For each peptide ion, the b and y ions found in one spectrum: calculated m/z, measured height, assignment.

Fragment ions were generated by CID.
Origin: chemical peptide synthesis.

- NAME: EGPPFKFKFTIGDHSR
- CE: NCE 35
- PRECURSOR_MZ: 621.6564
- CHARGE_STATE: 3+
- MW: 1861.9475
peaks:
1464.752 (1) b13
1335.717 (1) y11
1207.622 (1) y10
1078.572 (1) b9
1060.553 (2) y9
932.458 (32) y8
931.504 (18) b8
867.460 (2) y15²⁺
844.925 (9) b15²⁺
838.949 (11) y14²⁺
803.409 (11) b7
801.409 (7) b14²⁺
790.423 (38) y13²⁺
785.390 (49) y7
741.896 (11) y12²⁺
732.880 (39) b13²⁺
684.342 (67) y6
675.366 (5) b12²⁺
668.362 (16) y11²⁺
656.340 (2) b6
646.856 (12) b11²⁺
604.315 (33) y10²⁺
590.313 (12) b10²⁺
571.258 (100) y5
539.790 (17) b9²⁺
530.780 (30) y9²⁺
528.245 (5) b5
514.237 (17) y4
466.733 (28) y8²⁺
402.208 (1) b7²⁺
399.210 (43) y3
393.199 (16) y7²⁺
381.177 (3) b4
342.675 (9) y6²⁺
286.133 (4) y5²⁺
284.124 (1) b3
262.151 (5) y2
200.109 (1) y3²⁺
187.071 (2) b2
175.119 (1) y1

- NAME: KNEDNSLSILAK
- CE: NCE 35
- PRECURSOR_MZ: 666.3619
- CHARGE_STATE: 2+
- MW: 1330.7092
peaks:
1203.622 (65) y11
1185.611 (30) b11
1114.574 (23) b10
1089.579 (64) y10
1001.490 (25) b9
960.536 (59) y9
888.406 (10) b8
845.509 (76) y8
801.374 (6) b7
731.466 (10) y7
688.290 (4) b6
644.434 (23) y6
602.314 (100) y11²⁺
593.309 (12) b11²⁺
557.791 (7) b10²⁺
545.293 (16) y10²⁺
531.350 (12) y5
501.249 (10) b9²⁺
487.215 (22) b4
480.772 (4) y9²⁺
444.707 (7) b8²⁺
444.318 (7) y4
423.258 (10) y8²⁺
401.190 (4) b7²⁺
372.188 (5) b3
366.237 (1) y7²⁺
344.648 (2) b6²⁺
331.234 (13) y3
243.145 (4) b2
218.150 (9) y2

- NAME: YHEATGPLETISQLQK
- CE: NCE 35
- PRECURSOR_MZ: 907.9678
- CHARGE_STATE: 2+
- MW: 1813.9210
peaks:
1668.823 (5) b15
1651.865 (1) y15
1540.764 (16) b14
1514.806 (63) y14
1427.680 (11) b13
1385.763 (58) y13
1314.726 (60) y12
1299.622 (6) b12
1213.679 (100) y11
1212.589 (24) b11
1156.657 (65) y10
1099.505 (7) b10
1059.604 (3) y9
998.458 (23) b9
946.520 (15) y8
869.415 (10) b8
834.915 (14) b15²⁺
826.436 (28) y15²⁺
817.478 (33) y7
757.907 (8) y14²⁺
756.331 (3) b7
716.430 (9) y6
714.344 (2) b13²⁺
693.385 (1) y13²⁺
659.278 (25) b6
657.867 (3) y12²⁺
650.314 (2) b12²⁺
607.343 (1) y11²⁺
603.346 (33) y5
602.257 (20) b5
578.832 (1) y10²⁺
550.256 (1) b10²⁺
530.306 (1) y9²⁺
516.314 (5) y4
501.209 (16) b4
435.211 (1) b8²⁺
430.172 (34) b3
388.255 (6) y3
301.130 (36) b2
275.171 (2) y2

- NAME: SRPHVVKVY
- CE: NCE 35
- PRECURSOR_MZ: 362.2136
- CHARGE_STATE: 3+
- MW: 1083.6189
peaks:
804.484 (1) b7
744.440 (1) y6
676.389 (15) b6
607.381 (19) y5
577.320 (6) b5
508.313 (63) y4
499.301 (1) y8²⁺
478.252 (100) b4
452.280 (46) b8²⁺
421.250 (12) y7²⁺
409.245 (20) y3
402.746 (23) b7²⁺
372.724 (7) y6²⁺
341.193 (6) b3
338.698 (8) b6²⁺
304.194 (42) y5²⁺
289.164 (26) b5²⁺
281.150 (8) y2
244.140 (6) b2
239.630 (53) b4²⁺
205.126 (1) y3²⁺
182.081 (26) y1
171.100 (5) b3²⁺

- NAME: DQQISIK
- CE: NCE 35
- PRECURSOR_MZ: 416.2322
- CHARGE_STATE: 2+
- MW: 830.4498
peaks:
716.430 (1) y6
685.352 (4) b6
588.372 (100) y5
572.267 (5) b5
485.235 (21) b4
460.313 (32) y4
372.151 (20) b3
358.719 (4) y6²⁺
347.229 (55) y3
260.197 (8) y2
244.093 (38) b2
230.660 (1) y4²⁺
147.113 (9) y1

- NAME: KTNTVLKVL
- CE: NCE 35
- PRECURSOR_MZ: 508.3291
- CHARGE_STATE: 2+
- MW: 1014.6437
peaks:
887.556 (20) y8
884.556 (2) b8
786.508 (25) y7
785.488 (54) b7
672.465 (3) y6
657.393 (32) b6
571.418 (3) y5
544.309 (11) b5
472.349 (9) y4
445.241 (1) b4
442.782 (100) b8²⁺
393.758 (2) y7²⁺
393.248 (2) b7²⁺
344.193 (1) b3
286.213 (1) y5²⁺
272.658 (1) b5²⁺
223.124 (1) b4²⁺

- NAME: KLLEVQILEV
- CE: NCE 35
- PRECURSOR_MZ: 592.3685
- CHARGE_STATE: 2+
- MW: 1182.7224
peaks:
1066.651 (16) b9
1055.635 (1) y9
942.551 (1) y8
937.608 (48) b8
829.467 (2) y7
824.524 (27) b7
711.440 (12) b6
700.424 (5) y6
601.356 (9) y5
583.381 (43) b5
533.829 (100) b9²⁺
484.313 (22) b4
473.297 (6) y4
469.308 (9) b8²⁺
412.766 (3) b7²⁺
360.213 (9) y3
356.224 (4) b6²⁺
355.270 (5) b3
292.194 (1) b5²⁺
247.129 (9) y2
242.186 (1) b2

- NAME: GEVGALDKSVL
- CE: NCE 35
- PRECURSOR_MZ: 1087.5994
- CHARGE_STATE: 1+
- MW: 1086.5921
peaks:
1030.578 (1) y10
956.505 (100) b10
901.535 (14) y9
857.436 (44) b9
802.467 (6) y8
770.404 (16) b8
745.445 (2) y7
674.408 (4) y6
642.309 (11) b7
561.324 (6) y5
527.282 (7) b6
446.297 (7) y4
414.198 (2) b5
343.161 (1) b4
318.202 (1) y3

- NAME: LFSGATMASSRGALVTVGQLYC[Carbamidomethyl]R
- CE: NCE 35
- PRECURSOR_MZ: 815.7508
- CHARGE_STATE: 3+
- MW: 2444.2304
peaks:
1706.889 (1) b18
1649.868 (1) b17
1579.837 (1) y14
1550.800 (1) b16
1492.805 (1) y13
1449.752 (8) b15
1350.683 (4) b14
1336.704 (3) y12
1279.683 (1) y11
1237.599 (12) b13
1208.646 (6) y10
1166.580 (5) y22²⁺
1166.562 (5) b12
1136.067 (27) b22²⁺
1109.541 (6) b11
1095.562 (11) y9
1093.046 (17) y21²⁺
1056.051 (42) b21²⁺
1049.530 (9) y20²⁺
1021.020 (5) y19²⁺
996.493 (41) y8
985.501 (10) y18²⁺
974.520 (77) b20²⁺
953.440 (4) b10
934.977 (5) y17²⁺
917.978 (23) b19²⁺
895.445 (22) y7
869.457 (12) y16²⁺
866.408 (5) b9
853.948 (16) b18²⁺
833.938 (5) y15²⁺
825.438 (6) b17²⁺
796.377 (100) y6
790.422 (6) y14²⁺
779.376 (16) b8
775.903 (20) b16²⁺
746.906 (3) y13²⁺
739.356 (29) y5
725.380 (47) b15²⁺
708.339 (8) b7
675.845 (21) b14²⁺
668.856 (10) y12²⁺
640.345 (3) y11²⁺
619.303 (16) b13²⁺
611.297 (22) y4
583.785 (5) b12²⁺
577.298 (2) b6
555.274 (3) b11²⁺
548.284 (3) y9²⁺
498.213 (48) y3
476.250 (4) b5
448.226 (3) y7²⁺
405.213 (1) b4
370.181 (2) y5²⁺
348.192 (2) b3
335.150 (13) y2
306.152 (1) y4²⁺
261.160 (2) b2
249.610 (1) y3²⁺

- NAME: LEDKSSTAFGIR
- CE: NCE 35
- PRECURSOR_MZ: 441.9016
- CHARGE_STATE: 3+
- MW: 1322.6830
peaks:
1036.495 (1) b10
979.473 (1) b9
838.442 (2) y8
832.405 (16) b8
761.368 (7) b7
751.410 (1) y7
664.378 (1) y6
660.320 (2) b6
605.807 (18) y11²⁺
575.293 (1) b11²⁺
573.288 (1) b5
563.330 (18) y5
541.285 (100) y10²⁺
518.751 (3) b10²⁺
492.293 (61) y4
490.240 (10) b9²⁺
486.256 (2) b4
483.772 (3) y9²⁺
419.725 (1) y8²⁺
416.706 (17) b8²⁺
381.187 (8) b7²⁺
376.208 (3) y7²⁺
358.161 (4) b3
345.224 (49) y3
332.692 (3) y6²⁺
330.664 (1) b6²⁺
288.203 (5) y2
287.148 (1) b5²⁺
282.169 (8) y5²⁺
246.650 (24) y4²⁺
243.134 (19) b2
175.119 (3) y1
173.116 (1) y3²⁺
144.605 (1) y2²⁺

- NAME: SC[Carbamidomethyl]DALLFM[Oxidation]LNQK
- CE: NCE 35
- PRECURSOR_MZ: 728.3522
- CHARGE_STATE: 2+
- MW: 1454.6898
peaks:
1309.592 (16) b11
1208.634 (16) y10
1181.533 (8) b10
1093.607 (9) y9
1067.490 (38) b9
1022.570 (25) y8
954.406 (16) b8
909.486 (79) y7
807.371 (25) b7
796.402 (100) y6
684.836 (1) y11²⁺
660.302 (45) b6
649.334 (43) y5
604.821 (1) y10²⁺
547.307 (26) y9²⁺
547.218 (26) b5
511.789 (1) y8²⁺
502.298 (26) y4
455.247 (1) y7²⁺
434.134 (13) b4
389.214 (34) y3
363.097 (9) b3
275.171 (5) y2
248.070 (4) b2

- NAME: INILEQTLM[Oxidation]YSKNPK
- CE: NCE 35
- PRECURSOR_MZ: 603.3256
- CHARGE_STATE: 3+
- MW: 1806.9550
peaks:
1097.566 (1) y9
1072.571 (1) b9
996.518 (1) y8
925.535 (1) b8
883.434 (1) y7
847.943 (36) y14²⁺
831.432 (1) b14²⁺
812.451 (3) b7
790.921 (100) y13²⁺
782.906 (1) b13²⁺
736.399 (2) y6
734.379 (74) y12²⁺
725.884 (3) b12²⁺
711.404 (1) b6
677.837 (49) y11²⁺
613.316 (5) y10²⁺
583.345 (1) b5
573.336 (2) y5
549.287 (4) y9²⁺
498.763 (2) y8²⁺
486.303 (1) y4
454.302 (3) b4
442.221 (1) y7²⁺
358.208 (1) y3
341.218 (8) b3
287.171 (1) y5²⁺
244.166 (1) y2
243.655 (1) y4²⁺
228.134 (16) b2

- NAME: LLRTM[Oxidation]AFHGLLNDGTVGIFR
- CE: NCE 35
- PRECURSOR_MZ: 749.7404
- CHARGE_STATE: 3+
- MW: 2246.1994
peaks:
1498.783 (1) b13
1398.749 (1) y13
1269.714 (2) b11
1261.690 (24) y12
1204.668 (7) y11
1156.630 (3) b10
1091.584 (45) y10
1067.565 (1) y19²⁺
1043.546 (2) b9
1011.023 (5) y18²⁺
986.524 (18) b8
978.500 (79) y9
963.517 (18) b18²⁺
932.972 (6) y17²⁺
906.975 (11) b17²⁺
878.464 (8) b16²⁺
864.457 (32) y8
849.465 (32) b7
828.930 (10) b15²⁺
808.931 (4) y15²⁺
773.412 (6) y14²⁺
749.895 (1) b13²⁺
749.430 (1) y7
702.397 (10) b6
699.878 (16) y13²⁺
692.409 (54) y6
692.382 (54) b12²⁺
635.360 (64) b11²⁺
631.360 (7) b5
631.349 (7) y12²⁺
591.361 (15) y5
578.818 (100) b10²⁺
546.296 (4) y10²⁺
522.276 (67) b9²⁺
493.766 (22) b8²⁺
492.293 (17) y4
484.324 (4) b4
435.271 (4) y3
425.236 (1) b7²⁺
383.277 (4) b3
375.219 (2) y7²⁺
351.702 (1) b6²⁺
322.187 (6) y2
316.183 (1) b5²⁺
296.184 (1) y5²⁺
227.175 (1) b2